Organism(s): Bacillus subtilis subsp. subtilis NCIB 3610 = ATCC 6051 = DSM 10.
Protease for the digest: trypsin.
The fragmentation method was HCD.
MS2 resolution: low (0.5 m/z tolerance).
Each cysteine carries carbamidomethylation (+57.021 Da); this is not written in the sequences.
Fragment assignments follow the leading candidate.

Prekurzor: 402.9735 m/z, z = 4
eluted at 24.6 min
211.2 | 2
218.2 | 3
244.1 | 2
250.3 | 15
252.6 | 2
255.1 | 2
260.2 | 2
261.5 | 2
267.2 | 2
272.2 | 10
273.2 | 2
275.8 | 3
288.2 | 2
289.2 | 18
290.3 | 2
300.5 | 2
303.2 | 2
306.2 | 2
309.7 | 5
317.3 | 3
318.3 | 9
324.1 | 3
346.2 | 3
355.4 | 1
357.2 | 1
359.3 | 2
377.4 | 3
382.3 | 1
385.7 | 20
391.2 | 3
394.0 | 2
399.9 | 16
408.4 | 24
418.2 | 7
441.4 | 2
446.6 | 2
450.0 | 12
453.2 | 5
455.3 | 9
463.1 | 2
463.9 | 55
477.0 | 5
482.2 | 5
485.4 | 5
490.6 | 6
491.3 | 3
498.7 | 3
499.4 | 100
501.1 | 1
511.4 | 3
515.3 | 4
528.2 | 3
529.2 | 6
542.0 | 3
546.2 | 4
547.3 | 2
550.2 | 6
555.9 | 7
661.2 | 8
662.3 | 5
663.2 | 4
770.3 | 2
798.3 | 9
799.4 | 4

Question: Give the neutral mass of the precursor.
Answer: 1607.865 Da, from (m/z − 1.00728) × 4.

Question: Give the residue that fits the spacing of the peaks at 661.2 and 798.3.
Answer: Subtraction gives 137.1, which matches the residue mass of histidine (H) (137.1).

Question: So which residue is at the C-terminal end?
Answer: R, that is, arginine.

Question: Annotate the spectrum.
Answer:
| m/z | ion |
|---|---|
| 250.3 | y4++ |
| 272.2 | y2-NH3+ |
| 289.2 | y2+ |
| 399.9 | b7++ |
| 463.9 | b8++ |
| 499.4 | b9++ or y4+ |
| 555.9 | b10++ |
| 661.2 | b6+ |
| 798.3 | b7+ |
| 799.4 | b7+ iso1 |

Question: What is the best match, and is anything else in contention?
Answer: YRVGANHQALPINR
ID confidence: 99%

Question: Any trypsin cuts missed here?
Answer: n = 1; after R2.

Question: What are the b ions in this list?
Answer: b6, b7, b8 and b10.

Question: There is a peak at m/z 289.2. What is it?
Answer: What appears at m/z 289.2 is y2+, namely the last 2 residues (NR), charge 1+.